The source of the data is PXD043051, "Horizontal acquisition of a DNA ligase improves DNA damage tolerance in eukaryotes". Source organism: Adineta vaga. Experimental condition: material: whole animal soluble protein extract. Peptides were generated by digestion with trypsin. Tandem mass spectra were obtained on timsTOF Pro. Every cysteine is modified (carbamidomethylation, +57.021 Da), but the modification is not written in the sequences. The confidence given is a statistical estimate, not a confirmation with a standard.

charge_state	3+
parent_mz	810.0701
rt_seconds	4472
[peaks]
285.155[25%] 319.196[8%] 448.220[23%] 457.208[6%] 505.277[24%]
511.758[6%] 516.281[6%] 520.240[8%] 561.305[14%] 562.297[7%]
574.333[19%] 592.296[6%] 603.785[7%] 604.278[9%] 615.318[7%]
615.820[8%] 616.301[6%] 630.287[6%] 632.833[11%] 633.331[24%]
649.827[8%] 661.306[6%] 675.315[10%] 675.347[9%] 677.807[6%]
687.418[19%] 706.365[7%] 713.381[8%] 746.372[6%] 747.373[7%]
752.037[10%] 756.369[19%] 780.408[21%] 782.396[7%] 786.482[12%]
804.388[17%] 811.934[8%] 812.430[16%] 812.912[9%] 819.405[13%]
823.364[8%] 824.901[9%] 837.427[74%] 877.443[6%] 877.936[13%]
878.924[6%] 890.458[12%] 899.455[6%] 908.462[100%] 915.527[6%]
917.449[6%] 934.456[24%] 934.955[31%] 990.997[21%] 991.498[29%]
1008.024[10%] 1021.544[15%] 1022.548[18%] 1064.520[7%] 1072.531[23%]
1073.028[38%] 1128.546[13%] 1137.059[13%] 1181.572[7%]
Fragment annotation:
ion	m/z
y3	319.196
y4	505.277
y5	633.331
y6	780.408
y7	837.427
y8	908.462
y9	1021.544
y10	1181.572
y13^2	756.369
y14^2	812.912
y15^2	877.443
y16^2	934.456
y17^2	990.997
y18^2	1072.531
b3	285.155
b4	448.220
b5	561.305
b6	675.347
b7	804.388
b15^2	824.901
y5-H2O	615.318
y5-NH3	616.301
y7-H2O	819.405
y8-H2O	890.458
y13-H2O^2	747.373
b8-H2O	899.455
internal YLNE	520.240
y16^2 iso1	934.955
y17^2 iso1	991.498
y9 iso1	1022.548
y18^2 iso1	1073.028
Top candidate: GVQYLNEIKDSCIAGFQWATK
ID confidence: 99%
Could also be: none found
Modified residues: only the fixed ones; Precursor error: -0.3 ppm; Bonds covered: 14 of 20; Observed mass: 2427.188 Da